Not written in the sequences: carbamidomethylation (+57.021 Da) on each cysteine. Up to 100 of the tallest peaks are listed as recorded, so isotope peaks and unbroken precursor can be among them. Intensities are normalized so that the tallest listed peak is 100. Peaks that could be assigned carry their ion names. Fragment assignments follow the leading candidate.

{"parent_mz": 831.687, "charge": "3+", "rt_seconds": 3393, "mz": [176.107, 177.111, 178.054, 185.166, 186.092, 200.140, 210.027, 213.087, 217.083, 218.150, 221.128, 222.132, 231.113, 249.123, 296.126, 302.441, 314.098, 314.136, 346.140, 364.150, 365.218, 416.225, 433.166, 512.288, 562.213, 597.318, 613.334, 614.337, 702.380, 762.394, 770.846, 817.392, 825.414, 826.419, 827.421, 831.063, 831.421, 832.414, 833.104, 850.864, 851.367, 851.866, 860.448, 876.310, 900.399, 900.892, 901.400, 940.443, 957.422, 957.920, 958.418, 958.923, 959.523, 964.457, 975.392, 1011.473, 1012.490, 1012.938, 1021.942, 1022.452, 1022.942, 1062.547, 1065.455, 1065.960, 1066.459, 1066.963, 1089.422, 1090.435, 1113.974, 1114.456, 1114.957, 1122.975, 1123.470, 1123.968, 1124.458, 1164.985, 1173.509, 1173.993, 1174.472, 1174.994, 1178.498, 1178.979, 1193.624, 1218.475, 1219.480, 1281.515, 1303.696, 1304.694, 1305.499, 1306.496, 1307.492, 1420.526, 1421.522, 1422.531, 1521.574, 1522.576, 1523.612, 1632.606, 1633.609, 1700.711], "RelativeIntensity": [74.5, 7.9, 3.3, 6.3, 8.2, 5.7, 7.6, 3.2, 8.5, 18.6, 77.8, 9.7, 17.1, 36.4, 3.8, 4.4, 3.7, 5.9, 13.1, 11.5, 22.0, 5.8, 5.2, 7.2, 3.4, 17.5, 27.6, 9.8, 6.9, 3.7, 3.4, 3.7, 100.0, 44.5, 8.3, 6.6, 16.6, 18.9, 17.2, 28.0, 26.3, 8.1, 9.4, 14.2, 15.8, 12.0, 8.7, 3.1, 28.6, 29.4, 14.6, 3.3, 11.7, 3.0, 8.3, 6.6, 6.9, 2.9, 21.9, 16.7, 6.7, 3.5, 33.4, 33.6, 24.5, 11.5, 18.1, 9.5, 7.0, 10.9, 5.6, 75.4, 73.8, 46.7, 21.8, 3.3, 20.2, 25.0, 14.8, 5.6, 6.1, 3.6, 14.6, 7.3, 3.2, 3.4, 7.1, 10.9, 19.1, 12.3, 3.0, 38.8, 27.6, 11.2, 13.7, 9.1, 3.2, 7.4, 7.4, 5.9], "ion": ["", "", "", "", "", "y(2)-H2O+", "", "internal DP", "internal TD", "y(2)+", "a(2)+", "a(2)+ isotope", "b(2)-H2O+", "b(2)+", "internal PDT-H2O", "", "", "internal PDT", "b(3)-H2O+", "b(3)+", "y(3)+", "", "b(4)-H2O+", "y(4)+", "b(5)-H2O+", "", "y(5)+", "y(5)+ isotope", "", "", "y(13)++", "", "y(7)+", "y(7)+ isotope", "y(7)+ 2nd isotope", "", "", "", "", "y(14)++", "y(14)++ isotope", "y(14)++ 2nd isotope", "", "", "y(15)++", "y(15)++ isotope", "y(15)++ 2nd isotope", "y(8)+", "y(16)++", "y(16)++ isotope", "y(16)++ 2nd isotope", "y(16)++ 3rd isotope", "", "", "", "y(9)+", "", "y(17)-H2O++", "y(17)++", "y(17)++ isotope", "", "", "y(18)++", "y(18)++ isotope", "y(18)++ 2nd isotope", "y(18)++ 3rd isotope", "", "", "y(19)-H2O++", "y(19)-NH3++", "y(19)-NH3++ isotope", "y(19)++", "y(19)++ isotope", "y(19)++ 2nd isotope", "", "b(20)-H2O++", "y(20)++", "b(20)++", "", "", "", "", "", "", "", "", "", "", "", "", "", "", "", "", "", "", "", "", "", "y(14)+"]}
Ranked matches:
- FTDSENVCQ[Deamidated]ERDADPDTFFAK 0.98
Mods: deamidation on Q9
Theoretical neutral mass: 2492.0438 Da
Matched intensity: 65%
Bonds covered: 16 of 20
Protein match: Afamin (AFM, P43652)
Protein positions: 333-353
Measured neutral mass: 2492.039 Da
Order not shown by the fragments: Q9-D12, P15-D16

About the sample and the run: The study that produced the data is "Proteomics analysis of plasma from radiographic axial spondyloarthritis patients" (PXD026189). The sample was sourced from Homo sapiens. The sample: material: depleted plasma; time: baseline; treatment: none (pre-treatment); clinical group: axial spondyloarthritis, non-responder. The protease here was trypsin. Source instrument: Q Exactive HF.